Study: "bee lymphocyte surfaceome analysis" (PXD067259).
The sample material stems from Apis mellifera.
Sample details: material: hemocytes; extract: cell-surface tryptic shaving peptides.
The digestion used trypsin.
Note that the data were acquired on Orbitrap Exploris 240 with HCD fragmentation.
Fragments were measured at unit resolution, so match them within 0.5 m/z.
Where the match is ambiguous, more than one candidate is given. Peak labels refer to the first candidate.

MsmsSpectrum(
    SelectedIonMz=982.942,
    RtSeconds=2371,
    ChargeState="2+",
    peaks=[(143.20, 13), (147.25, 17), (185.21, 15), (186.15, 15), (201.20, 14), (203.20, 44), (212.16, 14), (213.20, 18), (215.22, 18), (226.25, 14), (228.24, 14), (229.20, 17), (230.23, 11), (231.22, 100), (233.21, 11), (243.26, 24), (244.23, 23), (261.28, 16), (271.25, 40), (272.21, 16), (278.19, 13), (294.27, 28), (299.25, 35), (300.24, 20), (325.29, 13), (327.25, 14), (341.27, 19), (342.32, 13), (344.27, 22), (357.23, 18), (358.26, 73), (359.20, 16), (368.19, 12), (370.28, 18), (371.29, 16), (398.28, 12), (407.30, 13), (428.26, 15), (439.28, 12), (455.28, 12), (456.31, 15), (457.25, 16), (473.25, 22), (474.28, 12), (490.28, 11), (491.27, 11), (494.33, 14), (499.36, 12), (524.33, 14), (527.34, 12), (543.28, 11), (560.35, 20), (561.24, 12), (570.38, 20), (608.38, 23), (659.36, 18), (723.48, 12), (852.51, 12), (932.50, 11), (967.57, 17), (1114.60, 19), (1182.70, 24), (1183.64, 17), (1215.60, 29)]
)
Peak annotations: 147.25: y1+ | 203.20: a2+ | 213.20: b2-H2O+ | 231.22: b2+ | 294.27: y2+ | 344.27: b3+ | 407.30: y3+ | 455.28: b4-H2O+ | 473.25: b4+ | 494.33: y4+ | 570.38: b5-NH3+ | 608.38: y5+ | 723.48: y6+ | 852.51: y7+ | 932.50: y15++ | 967.57: y8+ | 1114.60: y9+ | 1215.60: y10+
Match: TEIENYTFDEDNSIFK
Certainty: 0.99
Alternatives: nothing close
Calculated mass: 1963.8687 Da | Bonds covered: 14 of 15 | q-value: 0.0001 | From protein: Zinc finger protein 62 isoform X1 (LOC413515, A0A7M7R6J7) | Organism: Apis mellifera | Measured neutral mass: 1963.869 Da